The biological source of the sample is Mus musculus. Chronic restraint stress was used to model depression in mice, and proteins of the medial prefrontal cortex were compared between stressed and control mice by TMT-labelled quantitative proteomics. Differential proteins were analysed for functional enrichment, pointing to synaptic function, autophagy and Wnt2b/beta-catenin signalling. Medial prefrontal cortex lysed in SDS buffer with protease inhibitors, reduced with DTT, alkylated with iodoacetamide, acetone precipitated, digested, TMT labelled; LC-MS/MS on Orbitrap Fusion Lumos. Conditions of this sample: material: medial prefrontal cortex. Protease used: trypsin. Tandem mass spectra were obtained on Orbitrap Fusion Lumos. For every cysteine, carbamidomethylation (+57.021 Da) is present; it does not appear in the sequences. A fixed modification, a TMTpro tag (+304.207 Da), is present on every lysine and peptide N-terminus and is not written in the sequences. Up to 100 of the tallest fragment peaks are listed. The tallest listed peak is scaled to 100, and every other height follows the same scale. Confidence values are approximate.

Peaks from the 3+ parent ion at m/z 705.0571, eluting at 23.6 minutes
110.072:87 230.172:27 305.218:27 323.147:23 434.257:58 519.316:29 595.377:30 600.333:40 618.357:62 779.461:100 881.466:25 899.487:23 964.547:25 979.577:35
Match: EPSPPSIHGQPSSGK
ID confidence: strong, 90%
Mass error: +1.6 ppm | Intensity explained: 74% | Source protein: Neural cell adhesion molecule 2 (Ncam2, O35136) | Location: 593-607 | Neutral mass: 2112.149 Da
Assignments:
779.461  y(5)+
110.072  imm H
434.257  b(1)+
600.333  b(3)-H2O+
595.377  y(3)+
305.218  whole tag
964.547  y(7)+
881.466  b(6)-H2O+
899.487  b(6)+
323.147  internal HGQ